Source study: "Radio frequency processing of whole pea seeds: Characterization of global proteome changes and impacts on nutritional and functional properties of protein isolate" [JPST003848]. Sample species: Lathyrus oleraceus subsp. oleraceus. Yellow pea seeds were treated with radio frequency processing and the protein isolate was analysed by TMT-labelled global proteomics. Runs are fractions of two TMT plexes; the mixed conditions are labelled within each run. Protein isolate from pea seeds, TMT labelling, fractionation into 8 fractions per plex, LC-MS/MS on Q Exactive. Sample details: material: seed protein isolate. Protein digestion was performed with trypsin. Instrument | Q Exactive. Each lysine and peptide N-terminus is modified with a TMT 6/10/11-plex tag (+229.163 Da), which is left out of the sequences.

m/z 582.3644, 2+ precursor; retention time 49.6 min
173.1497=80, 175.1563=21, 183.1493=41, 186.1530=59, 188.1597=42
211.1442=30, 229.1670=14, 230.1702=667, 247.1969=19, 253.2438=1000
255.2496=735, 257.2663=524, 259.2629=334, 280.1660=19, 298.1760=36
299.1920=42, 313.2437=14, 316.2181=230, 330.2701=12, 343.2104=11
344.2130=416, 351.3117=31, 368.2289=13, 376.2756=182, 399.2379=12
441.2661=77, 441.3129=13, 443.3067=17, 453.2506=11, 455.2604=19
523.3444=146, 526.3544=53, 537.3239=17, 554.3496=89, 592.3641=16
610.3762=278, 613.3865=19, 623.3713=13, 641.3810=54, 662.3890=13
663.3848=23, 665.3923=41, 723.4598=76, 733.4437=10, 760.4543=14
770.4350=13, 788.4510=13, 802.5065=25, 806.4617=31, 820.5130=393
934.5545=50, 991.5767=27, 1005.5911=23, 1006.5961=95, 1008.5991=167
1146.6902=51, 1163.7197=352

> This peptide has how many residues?
It contains 7 residues.

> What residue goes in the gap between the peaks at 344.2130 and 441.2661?
The interval measures 97.0531 and matches proline (P), residue mass 97.0528.

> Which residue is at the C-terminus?
Lysine [K].

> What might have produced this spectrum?
#1 GGPIAYK: very likely, 85%

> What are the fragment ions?
230.17: cleaved tag | 316.22: a2 | 344.21: b2 | 376.28: y1 | 441.27: b3 | 526.35: a4 | 554.35: b4 | 592.36: y3-H2O | 610.38: y3 | 723.46: y4 | 760.45: a6 | 770.44: b6-H2O | 788.45: b6 | 820.51: y5 | 1163.72: prec

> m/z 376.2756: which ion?
mz=376.2756; ion=y1; description=the last residue (K), charge 1+

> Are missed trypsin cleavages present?
Count: 0.

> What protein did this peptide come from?
Tf2-1-like SH3-like domain-containing protein (KIW84_011426, A0A9D5BEV7, Pisum sativum), residues 79 to 85.